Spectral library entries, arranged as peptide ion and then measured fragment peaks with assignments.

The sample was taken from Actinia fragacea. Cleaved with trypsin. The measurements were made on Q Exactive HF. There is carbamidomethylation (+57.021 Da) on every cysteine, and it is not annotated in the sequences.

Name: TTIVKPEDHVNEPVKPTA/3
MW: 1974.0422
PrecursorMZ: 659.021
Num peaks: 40
110.071 22 imm(H)
129.102 100
130.086 15
136.075 26
147.112 11
169.133 9
171.113 10 int(PT-CO)
175.107 19 a2
185.092 12 b2-H2O
185.164 10
191.102 9 y2
199.107 24 int(PT)
203.102 29 b2
210.679 21
228.170 12 int(VK)
244.165 9
272.171 16
288.154 76 y3
298.175 47 b3-H2O
316.185 23 b3
325.222 26 int(VKP)
327.201 19 int(KPT)
362.170 13
401.181 23
416.250 13 y4
419.191 25
502.263 14 b9-H2O++
511.268 20 b9++
547.284 24
607.325 13
612.369 19 y6
653.350 9 precursor-NH3+++
716.853 27 y13++
780.902 23 y14++
855.453 19 y8
884.467 14 b8
1017.465 10
1068.552 10
1113.482 10
1145.548 19
Confidence: almost certain, 99%

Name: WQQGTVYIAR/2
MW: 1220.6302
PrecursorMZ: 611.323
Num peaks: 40
101.071 15 imm(Q)
120.081 32
129.102 21
130.065 15
130.086 14
132.081 10
136.075 30 imm(Y)
147.112 22
157.133 12 int(IA-CO)
159.091 92 imm(W)
170.060 92
175.118 26 y1
185.128 14 int(IA)
187.086 17
204.113 28
204.133 14
212.102 11
215.139 10
218.095 14
234.123 10
246.090 10
246.155 10 y2
254.149 10
298.118 37 b2-NH3
299.171 41
315.144 24 b2
341.146 12
351.202 21
359.239 12 y3
509.276 15 y9-H2O++
522.302 33 y4
621.369 16 y5
650.313 26
722.416 12 y6
779.439 67 y7
889.486 10 y8-H2O
890.474 18 y8-NH3
907.496 100 y8
1018.530 53 y9-NH3
1035.556 15 y9
Confidence: almost certain, 99%

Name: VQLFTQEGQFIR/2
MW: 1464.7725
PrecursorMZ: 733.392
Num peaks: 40
101.071 17 imm(Q)
117.102 24
136.075 24
150.054 10
157.060 21
173.128 11
175.071 19
175.118 25 y1
178.049 43
197.128 9
203.066 30
211.107 22 b2-NH3
228.134 100 b2
293.112 10
307.091 37
341.217 26 b3
366.128 9
380.107 33
457.210 12
495.171 11
498.244 10
509.149 11
515.271 37
620.349 28 y5
629.313 22
684.425 13
730.360 35
746.354 13
749.393 23 y6
843.445 40
859.438 20 y7-H2O
877.450 25 y7
900.500 17
956.528 44
978.497 69 y8
1085.570 30
1110.637 28
1111.543 20
1125.566 70 y9
1238.649 82 y10
Confidence: almost certain, 99%

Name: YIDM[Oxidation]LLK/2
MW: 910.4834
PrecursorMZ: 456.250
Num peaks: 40
120.081 11
129.102 29 y1-H2O
130.086 11 y1-NH3
136.075 100 imm(Y)
147.112 35 y1
150.058 7
157.043 7
159.091 12
170.060 8
200.139 8
201.123 6
230.080 13
233.131 7 int(M[Oxidation]L-CO)
242.185 5 y2-H2O
249.159 69 a2
255.149 6
260.196 63 y2
261.126 11 int(M[Oxidation]L)
272.174 12
277.154 17 b2
301.186 6
311.105 25
312.155 12
375.223 23
376.153 30 int(IDM[Oxidation])
424.189 10
475.216 13 b4-CH4SO
488.306 24
500.281 7
539.215 24 b4
563.292 6
571.343 41 y5-CH4SO
588.302 7 b5-CH4SO
613.365 19
635.341 51 y5
668.397 6
683.404 5
726.448 9
734.405 61
798.404 54
Confidence: highly likely, 90%